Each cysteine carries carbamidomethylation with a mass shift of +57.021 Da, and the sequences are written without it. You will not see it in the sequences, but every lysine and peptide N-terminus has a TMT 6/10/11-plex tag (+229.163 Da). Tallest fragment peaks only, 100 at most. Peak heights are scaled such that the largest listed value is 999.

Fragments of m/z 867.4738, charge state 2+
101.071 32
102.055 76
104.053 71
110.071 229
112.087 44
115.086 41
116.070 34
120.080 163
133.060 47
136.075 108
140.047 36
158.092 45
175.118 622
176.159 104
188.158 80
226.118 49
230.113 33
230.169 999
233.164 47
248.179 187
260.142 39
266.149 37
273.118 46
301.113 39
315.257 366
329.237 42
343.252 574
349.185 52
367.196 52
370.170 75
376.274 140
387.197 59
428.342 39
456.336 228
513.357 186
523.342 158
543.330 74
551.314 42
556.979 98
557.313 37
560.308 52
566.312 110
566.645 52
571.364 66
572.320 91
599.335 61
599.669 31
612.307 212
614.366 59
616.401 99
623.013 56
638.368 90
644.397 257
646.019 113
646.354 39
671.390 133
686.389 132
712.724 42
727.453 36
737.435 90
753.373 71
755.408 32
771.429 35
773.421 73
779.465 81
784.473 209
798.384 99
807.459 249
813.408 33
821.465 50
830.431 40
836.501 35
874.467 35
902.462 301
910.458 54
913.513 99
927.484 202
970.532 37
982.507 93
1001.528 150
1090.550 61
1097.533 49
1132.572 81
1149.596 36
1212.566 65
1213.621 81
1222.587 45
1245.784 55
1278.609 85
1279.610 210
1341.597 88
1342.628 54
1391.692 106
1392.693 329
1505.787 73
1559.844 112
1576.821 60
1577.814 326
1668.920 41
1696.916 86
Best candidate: ILGMYPPATIASDR - high
Mods: only the fixed ones
Chemical formula: C75[13C]4H129N18[15N]O22S
Calculated monoisotopic mass: 1732.9385 Da
Precursor error: -3.1 ppm
Protein match: Acid phosphatase (NEMVEDRAFT_v1g239170, A7RLP2)
Precursor neutral mass: 1732.933 Da
Specificity: one end was not made by the enzyme
Labelled peaks: 230.169 (cleaved tag) | 175.118 (y_1) | 343.252 (b_1) | 315.257 (a_1) | 644.397 (b_4) | 807.459 (b_5) | 456.336 (b_2) | 927.484 (y_9) | 513.357 (b_3) | 136.075 (imm(Y)) | 1391.692 (y_13) | 616.401 (a_4) | 1278.609 (y_12) | 779.465 (a_5) | 104.053 (imm(M)) | 1090.550 (y_10) | 910.458 (y_9-NH3) | 367.196 (y_7 2+) | 273.118 (y_2-NH3) | 158.092 (y_1-NH3) | 112.087 (imm(R-NH3)) | 551.314 (int. PPATIA) | 830.431 (y_8) | 428.342 (a_2) | 266.149 (int. PPA) | 813.408 (y_8-NH3)

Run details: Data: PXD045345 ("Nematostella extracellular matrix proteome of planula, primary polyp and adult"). Sample species: Nematostella vectensis. Sample conditions: material: decellularized mesoglea (extracellular matrix). Protease used: trypsin. Which instrument? Q Exactive.